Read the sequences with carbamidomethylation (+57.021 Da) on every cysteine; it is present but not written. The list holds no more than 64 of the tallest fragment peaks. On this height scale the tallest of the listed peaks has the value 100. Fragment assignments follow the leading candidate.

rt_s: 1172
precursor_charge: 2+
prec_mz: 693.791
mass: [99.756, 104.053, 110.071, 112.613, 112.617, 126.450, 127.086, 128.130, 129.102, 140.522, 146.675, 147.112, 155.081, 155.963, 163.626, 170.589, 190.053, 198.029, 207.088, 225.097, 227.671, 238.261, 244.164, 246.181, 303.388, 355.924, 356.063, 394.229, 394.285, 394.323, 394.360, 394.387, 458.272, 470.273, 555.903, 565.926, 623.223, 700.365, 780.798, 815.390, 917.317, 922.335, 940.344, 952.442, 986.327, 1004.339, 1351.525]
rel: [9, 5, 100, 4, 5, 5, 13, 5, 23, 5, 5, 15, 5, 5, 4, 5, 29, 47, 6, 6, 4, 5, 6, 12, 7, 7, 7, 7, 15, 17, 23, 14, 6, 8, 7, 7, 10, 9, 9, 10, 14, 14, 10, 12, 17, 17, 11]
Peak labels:
147.11	y_1
246.18	y_2
470.27	y_4
700.37	y_6
815.39	y_7
952.44	y_8
190.05	b_1
917.32	b_7
1004.34	b_8
129.10	y_1-H2O
623.22	b_5-CH4SO
940.34	b_8-CH4SO
986.33	b_8-H2O
207.09	int. SH-H2O
225.10	int. SH
104.05	imm M
110.07	imm H
Proposed sequence: [Acetyl]-M[Oxidation]MNHDTESHVK (90%); alternatively [Acetyl]-MM[Oxidation]NHDTESHVK (10%)
PTMs: acetylation on the N-terminus and oxidation on M1
Theoretical neutral mass: 1385.5704 Da
Bond coverage: 8 of 10
Observed mass: 1385.567 Da

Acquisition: Species sampled: Schistosoma mansoni. Sample details: material: esophageal fragment of adult worm; time: adult, 45 days after mouse infection. The peptides come from proteins digested with trypsin. Acquisition instrument: Q Exactive HF.